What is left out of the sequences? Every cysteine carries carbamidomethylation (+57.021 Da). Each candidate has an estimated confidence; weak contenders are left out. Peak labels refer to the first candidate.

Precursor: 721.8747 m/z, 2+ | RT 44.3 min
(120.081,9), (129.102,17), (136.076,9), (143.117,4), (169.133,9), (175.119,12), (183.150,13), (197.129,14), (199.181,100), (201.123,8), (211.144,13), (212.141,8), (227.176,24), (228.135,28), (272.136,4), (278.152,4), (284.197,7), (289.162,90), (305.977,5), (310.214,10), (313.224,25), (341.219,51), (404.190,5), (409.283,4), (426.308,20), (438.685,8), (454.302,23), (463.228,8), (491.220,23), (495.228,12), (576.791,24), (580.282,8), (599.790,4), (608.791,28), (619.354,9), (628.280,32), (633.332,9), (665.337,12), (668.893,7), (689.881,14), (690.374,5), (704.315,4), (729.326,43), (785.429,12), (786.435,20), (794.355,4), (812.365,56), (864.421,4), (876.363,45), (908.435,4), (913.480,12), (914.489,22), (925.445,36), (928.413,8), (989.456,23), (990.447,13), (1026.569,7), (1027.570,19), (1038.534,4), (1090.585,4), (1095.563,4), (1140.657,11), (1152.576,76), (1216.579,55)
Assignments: 175.119 -> y1, 289.162 -> y2, 404.190 -> y3, 491.220 -> y4, 628.280 -> y5, 729.326 -> y6, 876.363 -> y7, 438.685 -> y7++, 989.456 -> y8, 495.228 -> y8++, 580.282 -> y10++, 1216.579 -> y11, 608.791 -> y11++, 665.337 -> y12++, 227.176 -> b2, 284.197 -> b3, 341.219 -> b4, 454.302 -> b5, 272.136 -> y2-NH3, 812.365 -> y7-CH4SO, 925.445 -> y8-CH4SO, 463.228 -> y8-CH4SO++, 1038.534 -> y9-CH4SO, 1152.576 -> y11-CH4SO, 576.791 -> y11-CH4SO++, 599.790 -> y11-H2O++, 633.332 -> y12-CH4SO++, 1090.585 -> b11-CH4SO, 199.181 -> a2, 313.224 -> a4, 426.308 -> a5, 689.881 -> precursor-CH4SO++, 228.135 -> int. IGG
Proposed sequence: LIGGLIM[Oxidation]THSDNR (prob. 0.99)
Share of listed intensity explained: 76% | Bond coverage: 12 of 12 | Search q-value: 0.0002 | Organism: Clostridioides difficile

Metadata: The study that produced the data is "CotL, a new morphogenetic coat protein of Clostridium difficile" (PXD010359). Biological source: Clostridioides difficile 630. Sample details: strain: 630; material: spores; extract: total spore proteins, urea 8 M. Protease: trypsin. The spectra come from Q Exactive HF, and fragmentation was by HCD.